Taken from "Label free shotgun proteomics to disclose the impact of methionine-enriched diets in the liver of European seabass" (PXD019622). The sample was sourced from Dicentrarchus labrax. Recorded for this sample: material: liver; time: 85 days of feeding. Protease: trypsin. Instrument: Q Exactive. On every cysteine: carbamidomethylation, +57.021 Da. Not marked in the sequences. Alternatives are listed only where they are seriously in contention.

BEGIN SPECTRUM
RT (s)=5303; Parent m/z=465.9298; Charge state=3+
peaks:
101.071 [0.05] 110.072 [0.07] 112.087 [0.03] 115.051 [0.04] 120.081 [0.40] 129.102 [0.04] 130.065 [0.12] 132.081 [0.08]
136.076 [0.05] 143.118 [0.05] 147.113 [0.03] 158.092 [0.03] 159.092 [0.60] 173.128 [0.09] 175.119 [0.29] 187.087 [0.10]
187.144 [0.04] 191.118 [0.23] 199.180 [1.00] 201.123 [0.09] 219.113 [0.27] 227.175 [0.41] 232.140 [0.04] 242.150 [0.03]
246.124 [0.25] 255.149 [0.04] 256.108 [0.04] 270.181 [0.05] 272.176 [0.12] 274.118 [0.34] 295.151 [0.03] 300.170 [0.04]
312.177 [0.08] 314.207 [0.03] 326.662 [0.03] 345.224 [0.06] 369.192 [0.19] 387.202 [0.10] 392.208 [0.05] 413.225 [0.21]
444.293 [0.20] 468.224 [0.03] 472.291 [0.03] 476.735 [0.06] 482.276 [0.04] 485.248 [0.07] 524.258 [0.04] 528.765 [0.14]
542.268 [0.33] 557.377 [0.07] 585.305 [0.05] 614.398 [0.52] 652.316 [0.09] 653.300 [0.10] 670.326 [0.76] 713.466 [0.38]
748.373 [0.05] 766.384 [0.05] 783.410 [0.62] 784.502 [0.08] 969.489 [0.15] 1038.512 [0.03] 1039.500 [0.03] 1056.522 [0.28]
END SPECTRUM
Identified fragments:
m/z 101.07: immonium Q
m/z 110.07: immonium H
m/z 112.09: immonium R-NH3
m/z 158.09: y1-NH3
m/z 159.09: immonium W
m/z 173.13: internal-IS-CO
m/z 175.12: y1
m/z 199.18: a2
m/z 201.12: internal-IS
m/z 227.18: b2
m/z 242.15: internal-LQ
m/z 246.12: internal-SW-CO
m/z 256.11: internal-SW-H2O
m/z 272.18: internal-WL-CO
m/z 274.12: internal-SW
m/z 295.15: y2-NH3
m/z 300.17: internal-WL
m/z 312.18: y2
m/z 314.21: internal-LIS
m/z 326.66: y5-H2O++
m/z 369.19: internal-ISW-H2O
m/z 387.20: internal-ISW
m/z 392.21: y6++
m/z 413.23: y3
m/z 476.74: y7-NH3++
m/z 485.25: y7++
m/z 524.26: y4-H2O
m/z 528.77: y8++
m/z 542.27: y4
m/z 585.31: y9++
m/z 652.32: y5-H2O
m/z 653.30: y5-NH3
m/z 670.33: y5
m/z 766.38: y6-NH3
m/z 783.41: y6
m/z 969.49: y7
m/z 1038.51: y8-H2O
m/z 1039.50: y8-NH3
m/z 1056.52: y8
Candidate: ILISWLQETHR (prob. 0.99)
Precursor mass error: +0.4 ppm
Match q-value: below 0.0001
From protein: AB hydrolase-1 domain-containing protein (ephx2, A0A8C4DTQ7)
Position in protein: 540-550
Taxon: Dicentrarchus labrax
Neutral mass: 1394.768 Da
Probable co-eluting peptide: FAVGIVIGR (2+, m/z 466.29): b2 219.11, y2 232.14, y3 345.22, y4 444.29, y5 557.38, y6 614.40, y7 713.47, y8 784.50